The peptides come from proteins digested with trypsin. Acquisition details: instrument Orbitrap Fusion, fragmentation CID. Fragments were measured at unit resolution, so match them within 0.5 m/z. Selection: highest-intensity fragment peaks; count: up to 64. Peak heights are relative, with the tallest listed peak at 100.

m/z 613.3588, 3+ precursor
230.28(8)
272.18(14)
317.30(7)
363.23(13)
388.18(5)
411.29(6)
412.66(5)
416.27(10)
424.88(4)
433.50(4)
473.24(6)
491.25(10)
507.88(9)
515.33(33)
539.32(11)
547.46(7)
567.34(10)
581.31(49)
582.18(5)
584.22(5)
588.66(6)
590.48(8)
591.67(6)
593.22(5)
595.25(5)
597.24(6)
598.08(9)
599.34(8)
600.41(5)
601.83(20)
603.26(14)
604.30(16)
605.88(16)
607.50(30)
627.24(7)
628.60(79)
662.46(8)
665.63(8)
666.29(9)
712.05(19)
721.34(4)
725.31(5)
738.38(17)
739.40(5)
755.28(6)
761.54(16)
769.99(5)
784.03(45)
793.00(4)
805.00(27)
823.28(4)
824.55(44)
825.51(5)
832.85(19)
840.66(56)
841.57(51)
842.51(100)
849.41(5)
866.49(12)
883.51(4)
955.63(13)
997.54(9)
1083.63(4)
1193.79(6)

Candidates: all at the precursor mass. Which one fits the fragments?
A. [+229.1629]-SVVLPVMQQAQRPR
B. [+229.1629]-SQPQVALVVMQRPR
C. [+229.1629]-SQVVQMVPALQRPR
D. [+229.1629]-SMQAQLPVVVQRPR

A

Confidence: firm
Marked peaks: 272.18 -> y2, 317.30 -> b1, 363.23 -> b5^2+, 411.29 -> y3-NH3, 416.27 -> b2, 507.88 -> y8^2+, 515.33 -> b3, 539.32 -> y4-NH3, 605.88 -> y10^2+, 607.50 -> precursor-H2O^3+, 627.24 -> y5, 628.60 -> b4, 662.46 -> y11^2+, 712.05 -> y12^2+, 738.38 -> y6-NH3, 739.40 -> y6-NH3 isotope, 761.54 -> y13^2+, 784.03 -> b12^2+, 824.55 -> b6, 825.51 -> b6 isotope, 832.85 -> b13^2+, 866.49 -> y7-NH3, 883.51 -> y7, 955.63 -> b7, 997.54 -> y8-NH3, 1083.63 -> b8